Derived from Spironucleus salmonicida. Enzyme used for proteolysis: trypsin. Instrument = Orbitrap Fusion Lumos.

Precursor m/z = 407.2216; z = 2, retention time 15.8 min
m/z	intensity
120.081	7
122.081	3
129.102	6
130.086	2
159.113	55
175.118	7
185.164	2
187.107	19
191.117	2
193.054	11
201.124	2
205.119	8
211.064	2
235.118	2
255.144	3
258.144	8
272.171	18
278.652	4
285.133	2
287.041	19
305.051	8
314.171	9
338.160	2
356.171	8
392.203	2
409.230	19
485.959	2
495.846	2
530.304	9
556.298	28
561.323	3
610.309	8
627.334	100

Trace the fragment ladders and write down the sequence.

The neutral mass is 812.429 Da for the 2+ precursor at m/z 407.2216.

y series, read from the C-terminus, starting from water plus a proton (19.018):
y1 175.118: +156.100 = R
y2 272.171: +97.053 = P
y3 409.230: +137.059 = H
y4 556.298: +147.068 = F
y5 627.334: +71.036 = A
From the last y ion to the intact peptide (MH+): 186.10 = possibly S + V (order not shown)

b ladder (N-terminus first), start = proton (1.007):
b2 187.107: +186.100 = possibly S + V (order not shown)
b3 258.144: +71.037 = A

Partial sequence: {186.100}AFHPR.

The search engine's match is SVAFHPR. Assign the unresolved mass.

- SV: calculated 186.100, observed 186.100
The whole peptide comes to 812.429 Da, against 812.429 measured.

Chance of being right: 99%
Fragment ions: 120.08: imm. F, 159.11: a2, 175.12: y1, 187.11: b2, 235.12: int. HP, 255.14: y2-NH3, 258.14: b3, 272.17: y2, 278.65: y4^2+, 285.13: int. FH, 314.17: y5^2+, 356.17: int. AFH, 392.20: y3-NH3, 409.23: y3, 556.30: y4, 610.31: y5-NH3, 627.33: y5